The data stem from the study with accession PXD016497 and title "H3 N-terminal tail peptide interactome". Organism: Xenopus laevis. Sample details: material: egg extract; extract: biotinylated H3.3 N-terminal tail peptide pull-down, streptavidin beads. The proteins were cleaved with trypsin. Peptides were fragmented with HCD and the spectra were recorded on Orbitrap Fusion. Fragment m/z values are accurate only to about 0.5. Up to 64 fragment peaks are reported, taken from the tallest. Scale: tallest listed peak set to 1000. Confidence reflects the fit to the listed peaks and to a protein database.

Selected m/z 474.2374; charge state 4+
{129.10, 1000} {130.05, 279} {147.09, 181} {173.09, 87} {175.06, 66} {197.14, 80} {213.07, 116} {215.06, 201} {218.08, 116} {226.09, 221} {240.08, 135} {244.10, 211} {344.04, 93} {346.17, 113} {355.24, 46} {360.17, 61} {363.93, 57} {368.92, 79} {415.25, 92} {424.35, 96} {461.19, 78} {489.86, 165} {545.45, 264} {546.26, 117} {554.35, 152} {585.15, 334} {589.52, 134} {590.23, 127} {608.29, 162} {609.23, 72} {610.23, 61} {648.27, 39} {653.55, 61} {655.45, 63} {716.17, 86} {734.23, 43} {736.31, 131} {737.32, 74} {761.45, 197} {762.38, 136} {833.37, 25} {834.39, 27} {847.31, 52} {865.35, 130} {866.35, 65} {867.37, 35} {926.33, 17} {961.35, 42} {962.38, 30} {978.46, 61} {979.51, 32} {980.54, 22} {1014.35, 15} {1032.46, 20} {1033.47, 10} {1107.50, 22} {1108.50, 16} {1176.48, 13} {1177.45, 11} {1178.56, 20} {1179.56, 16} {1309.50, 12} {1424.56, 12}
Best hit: (+42.01)-SDKPDMAEIEKFDKAK
Est. probability: 0.99
Not ruled out: n/a
Elemental formula: C82H132N20O29S
Mass error: +0.8 ppm
Explained intensity: 59%
Backbone bonds with an ion: 13 of 15
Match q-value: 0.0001
Precursor neutral mass: 1892.920 Da
Stretches of unproven order: S1-K3
Fragment ions: y1-H2O+ (129.10), y1+ (147.09), y2+ (218.08), y3+ (346.17), b3-H2O+ (355.24), y6++ (368.92), y4+ (461.19), y8++ (489.86), y9-H2O++ (545.45), y9++ (554.35), b5+ (585.15), y5-H2O+ or y10++ (590.23), y5+ (608.29), y5+ M+1 (609.23), y11++ (655.45), b6+ (716.17), y6+ (736.31), y6+ M+1 (737.32), y13++ (761.45), y7-H2O+ (847.31), y7+ (865.35), y7+ M+1 (866.35), y8+ (978.46), y8+ M+1 (979.51), y9+ (1107.50), y9+ M+1 (1108.50), y10+ (1178.56), y10+ M+1 (1179.56), y12+ (1424.56)